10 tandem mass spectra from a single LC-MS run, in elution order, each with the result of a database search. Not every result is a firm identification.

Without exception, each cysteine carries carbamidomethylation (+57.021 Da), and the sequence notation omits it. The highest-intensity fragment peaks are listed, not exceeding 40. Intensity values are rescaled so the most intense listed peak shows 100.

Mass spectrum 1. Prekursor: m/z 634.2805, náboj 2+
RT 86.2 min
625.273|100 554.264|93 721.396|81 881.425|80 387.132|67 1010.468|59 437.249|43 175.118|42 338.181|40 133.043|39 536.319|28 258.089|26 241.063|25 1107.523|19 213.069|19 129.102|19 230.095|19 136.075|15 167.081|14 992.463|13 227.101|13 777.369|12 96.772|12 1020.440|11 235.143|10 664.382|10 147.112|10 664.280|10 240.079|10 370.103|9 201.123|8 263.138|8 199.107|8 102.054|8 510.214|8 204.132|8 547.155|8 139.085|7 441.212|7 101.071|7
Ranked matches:
#1 CPECGQVVYR - high
Calculated mass: 1266.5485 Da
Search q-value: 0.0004
Stretches of unproven order: G5-Q6
Matched peaks: 175.118 (y1), 338.181 (y2), 437.249 (y3), 536.319 (y4), 721.396 (y6), 881.425 (y7), 441.212 (y7^2+), 1010.468 (y8), 1107.523 (y9), 554.264 (y9^2+), 258.089 (b2), 387.132 (b3), 992.463 (y8-H2O), 240.079 (b2-H2O), 133.043 (a1), 230.095 (a2), 625.273 (prec-H2O^2+), 199.107 (internal PE-CO), 227.101 (internal PE), 235.143 (internal VY-CO), 263.138 (internal VY), 101.071 (imm Q), 102.054 (imm E), 136.075 (imm Y)

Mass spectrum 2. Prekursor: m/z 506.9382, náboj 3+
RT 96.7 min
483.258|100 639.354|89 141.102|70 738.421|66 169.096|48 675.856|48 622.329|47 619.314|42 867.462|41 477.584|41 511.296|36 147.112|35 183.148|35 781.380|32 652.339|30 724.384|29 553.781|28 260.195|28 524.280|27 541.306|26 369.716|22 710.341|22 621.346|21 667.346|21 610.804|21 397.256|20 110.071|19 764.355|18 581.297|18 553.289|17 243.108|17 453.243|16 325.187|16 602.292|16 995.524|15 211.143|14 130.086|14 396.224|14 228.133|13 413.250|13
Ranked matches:
#1 APLNQQEVQNHIK - high
Calculated mass: 1517.7950 Da
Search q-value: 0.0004
Stretches of unproven order: none
Matched peaks: 147.112 (y1), 260.195 (y2), 397.256 (y3), 511.296 (y4), 639.354 (y5), 738.421 (y6), 369.716 (y6^2+), 867.462 (y7), 995.524 (y8), 619.314 (y10^2+), 675.856 (y11^2+), 724.384 (y12^2+), 483.258 (y12^3+), 169.096 (b2), 396.224 (b4), 524.280 (b5), 652.339 (b6), 781.380 (b7), 130.086 (y1-NH3), 622.329 (y5-NH3), 553.289 (y9-H2O^2+), 553.781 (y9-NH3^2+), 610.804 (y10-NH3^2+), 667.346 (y11-NH3^2+), 764.355 (b7-NH3), 141.102 (a2), 183.148 (internal PL-CO), 211.143 (internal PL), 228.133 (internal LN), 243.108 (internal NQ), 325.187 (internal PLN), 453.243 (internal PLNQ), 581.297 (internal PLNQQ), 710.341 (internal PLNQQE), 110.071 (imm H)

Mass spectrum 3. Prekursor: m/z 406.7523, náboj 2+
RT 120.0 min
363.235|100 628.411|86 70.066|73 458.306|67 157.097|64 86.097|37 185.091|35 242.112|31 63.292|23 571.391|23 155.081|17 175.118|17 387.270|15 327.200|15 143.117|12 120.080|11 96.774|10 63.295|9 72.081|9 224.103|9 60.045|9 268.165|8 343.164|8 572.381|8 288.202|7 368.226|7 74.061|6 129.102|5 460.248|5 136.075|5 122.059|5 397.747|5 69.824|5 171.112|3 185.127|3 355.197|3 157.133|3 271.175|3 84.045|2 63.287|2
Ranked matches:
#1 SPGLAVLR - high
Calculated mass: 811.4916 Da
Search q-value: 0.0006
Stretches of unproven order: none
Matched peaks: 175.118 (y1), 288.202 (y2), 387.270 (y3), 458.306 (y4), 571.391 (y5), 628.411 (y6), 363.235 (y7^2+), 185.091 (b2), 242.112 (b3), 355.197 (b4), 271.175 (y2-NH3), 224.103 (b3-H2O), 60.045 (a1), 157.097 (a2), 327.200 (a4), 397.747 (prec-H2O^2+), 143.117 (internal GL-CO), 155.081 (internal PG), 157.133 (internal LA-CO), 171.112 (internal GL), 185.127 (internal LA), 268.165 (internal PGL), 70.066 (imm P), 72.081 (imm V), 86.097 (imm L/I)

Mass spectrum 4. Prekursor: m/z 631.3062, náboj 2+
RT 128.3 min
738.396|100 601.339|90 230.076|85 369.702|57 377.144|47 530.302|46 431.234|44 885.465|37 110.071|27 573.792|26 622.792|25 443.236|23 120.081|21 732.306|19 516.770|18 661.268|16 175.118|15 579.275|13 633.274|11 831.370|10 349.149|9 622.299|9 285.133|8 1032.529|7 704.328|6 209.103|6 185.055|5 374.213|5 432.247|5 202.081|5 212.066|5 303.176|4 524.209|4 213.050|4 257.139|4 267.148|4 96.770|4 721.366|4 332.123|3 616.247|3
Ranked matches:
#1 DNFFHAVGAQR - high
Calculated mass: 1260.6000 Da
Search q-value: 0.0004
Stretches of unproven order: none
Matched peaks: 175.118 (y1), 303.176 (y2), 374.213 (y3), 431.234 (y4), 530.302 (y5), 601.339 (y6), 738.396 (y7), 369.702 (y7^2+), 885.465 (y8), 443.236 (y8^2+), 1032.529 (y9), 516.770 (y9^2+), 573.792 (y10^2+), 230.076 (b2), 377.144 (b3), 524.209 (b4), 661.268 (b5), 732.306 (b6), 831.370 (b7), 257.139 (y5-NH3^2+), 721.366 (y7-NH3), 212.066 (b2-H2O), 213.050 (b2-NH3), 202.081 (a2), 349.149 (a3), 633.274 (a5), 622.299 (prec-H2O^2+), 622.792 (prec-NH3^2+), 209.103 (internal HA), 285.133 (internal FH), 110.071 (imm H), 120.081 (imm F)

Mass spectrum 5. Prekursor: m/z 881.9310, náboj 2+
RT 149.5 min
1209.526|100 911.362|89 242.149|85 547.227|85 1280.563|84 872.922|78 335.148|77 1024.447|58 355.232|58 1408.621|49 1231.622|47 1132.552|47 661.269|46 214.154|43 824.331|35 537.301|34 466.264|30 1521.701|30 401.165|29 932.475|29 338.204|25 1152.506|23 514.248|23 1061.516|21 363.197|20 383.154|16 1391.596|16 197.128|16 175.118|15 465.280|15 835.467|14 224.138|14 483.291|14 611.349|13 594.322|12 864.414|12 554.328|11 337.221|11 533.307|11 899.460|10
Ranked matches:
#1 QLLQAGQLSYNPDCR - high
Calculated mass: 1761.8468 Da
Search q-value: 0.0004
Stretches of unproven order: Q1-L2, P12-D13
Matched peaks: 175.118 (y1), 335.148 (y2), 547.227 (y4), 661.269 (y5), 824.331 (y6), 911.362 (y7), 1024.447 (y8), 1152.506 (y9), 1209.526 (y10), 1280.563 (y11), 1408.621 (y12), 1521.701 (y13), 242.149 (b2), 355.232 (b3), 483.291 (b4), 554.328 (b5), 611.349 (b6), 1391.596 (y12-NH3), 224.138 (b2-H2O), 337.221 (b3-H2O), 338.204 (b3-NH3), 465.280 (b4-H2O), 466.264 (b4-NH3), 537.301 (b5-NH3), 594.322 (b6-NH3), 835.467 (b8-NH3), 214.154 (a2), 872.922 (prec-H2O^2+)
Apparently also in the isolation window: DTTTIVAEGNEVAVSTR, 2+, precursor 881.94. Ions: 363.197 (y3), 932.475 (y9), 1061.516 (y10), 1132.552 (y11), 1231.622 (y12)

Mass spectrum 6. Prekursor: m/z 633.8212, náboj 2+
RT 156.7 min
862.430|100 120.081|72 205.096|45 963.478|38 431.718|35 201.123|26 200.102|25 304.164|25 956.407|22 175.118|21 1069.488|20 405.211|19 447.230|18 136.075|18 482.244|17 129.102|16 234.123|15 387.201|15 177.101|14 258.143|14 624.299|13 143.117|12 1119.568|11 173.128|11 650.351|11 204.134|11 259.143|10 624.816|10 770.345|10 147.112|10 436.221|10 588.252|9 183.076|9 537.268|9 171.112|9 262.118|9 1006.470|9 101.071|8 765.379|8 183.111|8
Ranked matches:
#1 FGVTPDLTTMGK - high
Calculated mass: 1265.6326 Da
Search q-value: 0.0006
Stretches of unproven order: T9-M10
Matched peaks: 147.112 (y1), 204.134 (y2), 436.221 (y4), 537.268 (y5), 650.351 (y6), 765.379 (y7), 862.430 (y8), 431.718 (y8^2+), 963.478 (y9), 482.244 (y9^2+), 1119.568 (y11), 205.096 (b2), 304.164 (b3), 405.211 (b4), 129.102 (y1-H2O), 387.201 (b4-H2O), 177.101 (a2), 624.816 (prec-H2O^2+), 173.128 (internal VT-CO), 183.111 (internal VT-H2O), 201.123 (internal VT), 258.143 (internal GVT), 120.081 (imm F)

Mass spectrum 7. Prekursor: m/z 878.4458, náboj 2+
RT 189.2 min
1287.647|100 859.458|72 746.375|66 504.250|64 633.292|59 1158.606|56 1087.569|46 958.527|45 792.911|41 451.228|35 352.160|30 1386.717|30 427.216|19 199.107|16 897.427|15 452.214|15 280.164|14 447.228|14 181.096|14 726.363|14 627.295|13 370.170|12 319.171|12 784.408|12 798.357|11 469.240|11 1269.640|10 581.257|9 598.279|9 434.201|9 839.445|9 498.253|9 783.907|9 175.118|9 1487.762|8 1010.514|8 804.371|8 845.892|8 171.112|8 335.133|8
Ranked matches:
#1 GNPTVEAEVLLEGGASGR - high
Calculated mass: 1754.8799 Da
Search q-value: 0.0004
Stretches of unproven order: G1-N2, G14-A15, S16-G17
Matched peaks: 175.118 (y1), 319.171 (y3), 447.228 (y5), 504.250 (y6), 633.292 (y7), 746.375 (y8), 859.458 (y9), 958.527 (y10), 1087.569 (y11), 1158.606 (y12), 1287.647 (y13), 1386.717 (y14), 1487.762 (y15), 792.911 (y16^2+), 370.170 (b4), 469.240 (b5), 598.279 (b6), 798.357 (b8), 897.427 (b9), 1010.514 (b10), 1269.640 (y13-H2O), 783.907 (y16-H2O^2+), 352.160 (b4-H2O), 451.228 (b5-H2O), 452.214 (b5-NH3), 581.257 (b6-NH3), 171.112 (internal PT-CO), 181.096 (internal PT-H2O), 199.107 (internal PT), 427.216 (internal PTVE), 498.253 (internal PTVEA), 627.295 (internal PTVEAE), 784.408 (y16-H2O^2+ M+1)

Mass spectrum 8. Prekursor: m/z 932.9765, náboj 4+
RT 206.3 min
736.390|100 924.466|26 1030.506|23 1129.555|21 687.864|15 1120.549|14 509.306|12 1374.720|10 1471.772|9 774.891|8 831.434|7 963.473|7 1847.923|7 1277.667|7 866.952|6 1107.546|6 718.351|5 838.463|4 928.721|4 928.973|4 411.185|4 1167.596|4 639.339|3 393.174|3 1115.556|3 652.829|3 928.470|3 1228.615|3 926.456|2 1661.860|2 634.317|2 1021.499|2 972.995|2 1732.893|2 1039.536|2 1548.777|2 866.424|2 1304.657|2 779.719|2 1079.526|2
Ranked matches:
#1 DSERPEIVLQHMLIADPDPTPPPENVSLEPPAPK - fairly high
Calculated mass: 3727.8767 Da
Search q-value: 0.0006
Stretches of unproven order: D1-V8, P19-T20, P23-V26, S27-E29, P30-K34
Matched peaks: 509.306 (y5), 838.463 (y8), 1277.667 (y12), 639.339 (y12^2+), 1374.720 (y13), 687.864 (y13^2+), 1471.772 (y14), 736.390 (y14^2+), 926.456 (b8), 1039.536 (b9), 1167.596 (b10), 1304.657 (b11), 652.829 (b11^2+), 718.351 (b12^2+), 1548.777 (b13), 774.891 (b13^2+), 1661.860 (b14), 831.434 (b14^2+), 1732.893 (b15), 866.952 (b15^2+), 1847.923 (b16), 924.466 (b16^2+), 972.995 (b17^2+), 1030.506 (b18^2+), 1129.555 (b20^2+), 1021.499 (b18-H2O^2+), 1120.549 (b20-H2O^2+), 928.470 (prec-H2O^4+), 928.721 (prec-NH3^4+), 411.185 (internal PDPT), 634.317 (internal PPPENV), 928.973 (prec-NH3^4+ M+1)

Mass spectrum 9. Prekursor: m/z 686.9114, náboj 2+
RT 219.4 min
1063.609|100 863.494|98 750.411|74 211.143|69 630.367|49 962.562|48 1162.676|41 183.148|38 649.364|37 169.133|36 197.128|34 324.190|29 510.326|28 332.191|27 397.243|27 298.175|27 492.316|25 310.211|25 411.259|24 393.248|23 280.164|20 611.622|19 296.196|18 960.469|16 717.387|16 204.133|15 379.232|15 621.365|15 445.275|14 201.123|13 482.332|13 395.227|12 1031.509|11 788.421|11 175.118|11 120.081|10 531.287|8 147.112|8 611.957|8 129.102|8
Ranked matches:
#1 LPVTVLTGFLGAGK - very low
#2 IPVTVITGFLGAGK - very low
#3 LPVTVITGFLGAGK - very low
Matched peaks for the first candidate: 147.112 (y1), 204.133 (y2), 332.191 (y4), 445.275 (y5), 649.364 (y7), 750.411 (y8), 863.494 (y9), 962.562 (y10), 1063.609 (y11), 1162.676 (y12), 630.367 (y13^2+), 211.143 (b2), 310.211 (b3), 411.259 (b4), 510.326 (b5), 129.102 (y1-H2O), 621.365 (y13-H2O^2+), 393.248 (b4-H2O), 492.316 (b5-H2O), 183.148 (a2), 482.332 (a5), 169.133 (internal PV-CO), 197.128 (internal PV), 201.123 (internal VT), 280.164 (internal PVT-H2O), 298.175 (internal PVT), 397.243 (internal PVTV), 120.081 (imm F)

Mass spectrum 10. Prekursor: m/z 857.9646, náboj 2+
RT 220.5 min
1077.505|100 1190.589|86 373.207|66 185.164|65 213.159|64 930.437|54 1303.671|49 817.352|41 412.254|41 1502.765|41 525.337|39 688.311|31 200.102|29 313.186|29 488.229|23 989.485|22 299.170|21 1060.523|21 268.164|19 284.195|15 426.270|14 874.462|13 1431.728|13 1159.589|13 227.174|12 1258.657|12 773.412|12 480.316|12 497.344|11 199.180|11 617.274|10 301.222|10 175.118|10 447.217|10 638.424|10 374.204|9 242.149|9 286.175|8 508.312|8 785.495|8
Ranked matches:
#1 IVAQLLFLEAEDPEK - high
Calculated mass: 1713.9189 Da
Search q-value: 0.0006
Stretches of unproven order: I1-V2, P13-K15
Matched peaks: 373.207 (y3), 488.229 (y4), 617.274 (y5), 688.311 (y6), 817.352 (y7), 930.437 (y8), 1077.505 (y9), 1190.589 (y10), 1303.671 (y11), 1431.728 (y12), 1502.765 (y13), 213.159 (b2), 284.195 (b3), 412.254 (b4), 525.337 (b5), 638.424 (b6), 785.495 (b7), 508.312 (b5-NH3), 185.164 (a2), 497.344 (a5), 199.180 (internal LL-CO), 200.102 (internal AQ), 227.174 (internal LL), 242.149 (internal QL), 299.170 (internal VAQ), 313.186 (internal AQL), 426.270 (internal AQLL)

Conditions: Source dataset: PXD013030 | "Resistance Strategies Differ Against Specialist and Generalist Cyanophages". The sample: organism: Synechococcus; treatment: cyanophage infection. The protease used was trypsin. Instrument = Q Exactive; fragmentation = HCD.